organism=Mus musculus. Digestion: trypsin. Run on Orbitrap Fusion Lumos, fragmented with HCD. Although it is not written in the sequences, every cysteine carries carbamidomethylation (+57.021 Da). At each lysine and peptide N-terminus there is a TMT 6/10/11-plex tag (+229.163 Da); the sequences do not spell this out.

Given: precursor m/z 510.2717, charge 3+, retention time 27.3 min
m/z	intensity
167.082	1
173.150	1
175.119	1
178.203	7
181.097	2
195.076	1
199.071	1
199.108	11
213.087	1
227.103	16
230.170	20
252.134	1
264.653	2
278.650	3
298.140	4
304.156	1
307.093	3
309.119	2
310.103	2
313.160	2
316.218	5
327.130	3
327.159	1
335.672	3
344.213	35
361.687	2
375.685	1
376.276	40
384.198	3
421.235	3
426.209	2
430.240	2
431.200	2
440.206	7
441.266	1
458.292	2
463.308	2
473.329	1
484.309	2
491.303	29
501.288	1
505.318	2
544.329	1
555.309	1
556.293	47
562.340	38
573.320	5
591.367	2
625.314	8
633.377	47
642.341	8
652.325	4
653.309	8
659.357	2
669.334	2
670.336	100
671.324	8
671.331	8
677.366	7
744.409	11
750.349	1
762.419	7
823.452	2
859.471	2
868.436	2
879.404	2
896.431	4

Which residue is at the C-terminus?
Lysine (K).

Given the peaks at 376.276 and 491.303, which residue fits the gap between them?
The gap amounts to 115.027; the matching residue is aspartate (D) at residue mass 115.027.

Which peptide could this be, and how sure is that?
NPDNPEAADK
Confidence in the match: high, 99%
Close rivals: none close

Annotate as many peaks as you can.
int PE-CO 199.11, int PD 213.09, int PE 227.10, cleaved tag 230.17, int PEA 298.14, a1 316.22, int PDN 327.13, b1 344.21, y1 376.28, y6-H2O^2 421.24, y6^2 430.24, b2 441.27, y2 491.30, y3-H2O 544.33, b3 556.29, y3 562.34, y4 633.38, a4 642.34, b4-H2O 652.33, b4-NH3 653.31, b4 670.34, y5-H2O 744.41, y5 762.42, y6 859.47, a6 868.44, b6-NH3 879.40, b6 896.43